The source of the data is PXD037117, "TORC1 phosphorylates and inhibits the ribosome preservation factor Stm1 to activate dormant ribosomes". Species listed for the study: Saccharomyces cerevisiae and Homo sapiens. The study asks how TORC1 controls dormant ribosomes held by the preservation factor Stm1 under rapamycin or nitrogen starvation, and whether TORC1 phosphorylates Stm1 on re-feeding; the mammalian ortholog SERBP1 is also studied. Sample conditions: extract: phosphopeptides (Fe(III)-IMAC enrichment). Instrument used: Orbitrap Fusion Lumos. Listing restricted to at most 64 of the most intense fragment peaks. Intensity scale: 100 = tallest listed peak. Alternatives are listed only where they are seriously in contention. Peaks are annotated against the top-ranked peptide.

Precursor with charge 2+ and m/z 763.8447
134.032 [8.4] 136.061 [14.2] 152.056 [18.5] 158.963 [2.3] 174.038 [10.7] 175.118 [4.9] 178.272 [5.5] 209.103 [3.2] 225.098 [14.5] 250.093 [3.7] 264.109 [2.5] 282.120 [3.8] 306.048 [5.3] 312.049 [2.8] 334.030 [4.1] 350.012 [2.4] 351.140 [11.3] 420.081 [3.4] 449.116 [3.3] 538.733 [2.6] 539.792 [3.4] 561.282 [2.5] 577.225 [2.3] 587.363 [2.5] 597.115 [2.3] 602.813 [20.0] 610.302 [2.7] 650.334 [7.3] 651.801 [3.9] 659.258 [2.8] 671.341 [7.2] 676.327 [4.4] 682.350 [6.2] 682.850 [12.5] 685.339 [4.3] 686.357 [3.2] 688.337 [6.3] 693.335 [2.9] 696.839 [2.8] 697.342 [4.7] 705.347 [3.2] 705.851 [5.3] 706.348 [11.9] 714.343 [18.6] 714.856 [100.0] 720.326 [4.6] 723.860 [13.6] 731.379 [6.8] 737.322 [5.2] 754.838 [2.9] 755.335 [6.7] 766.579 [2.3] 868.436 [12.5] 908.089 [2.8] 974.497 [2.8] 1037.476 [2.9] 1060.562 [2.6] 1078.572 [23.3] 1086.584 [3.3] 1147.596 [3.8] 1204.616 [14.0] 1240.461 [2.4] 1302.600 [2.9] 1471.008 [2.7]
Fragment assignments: 175.118 y(1) | 225.098 b(2) | 264.109 b(3)-H2O | 282.120 b(3) | 351.140 b(4)-H3PO4 | 449.116 b(4) | 539.792 y(9)^2+ | 561.282 b(6)-H3PO4 | 602.813 y(11)-H3PO4^2+ | 651.801 y(11)^2+ | 659.258 b(6) | 671.341 y(12)-H3PO4^2+ | 714.856 precursor-H3PO4^2+ | 720.326 y(12)^2+ | 731.379 y(6) | 754.838 precursor-H2O^2+ | 755.335 precursor-NH3^2+ | 868.436 y(7) | 1060.562 y(9)-H2O | 1078.572 y(9) | 1147.596 y(10)-H3PO4 | 1204.616 y(11)-H3PO4 | 1302.600 y(11)
Plausible peptides:
1. SHGS(ph)PIHNNQLSR (confidence 99%)
PTMs: phosphorylation on S4 | Theoretical neutral mass: 1525.6787 Da | Precursor error: -2.5 ppm | Matched intensity: 53% | Cleavages seen: 7 of 12 | Observed mass: 1525.675 Da | Order taken from the database: P5-I6, N8-S12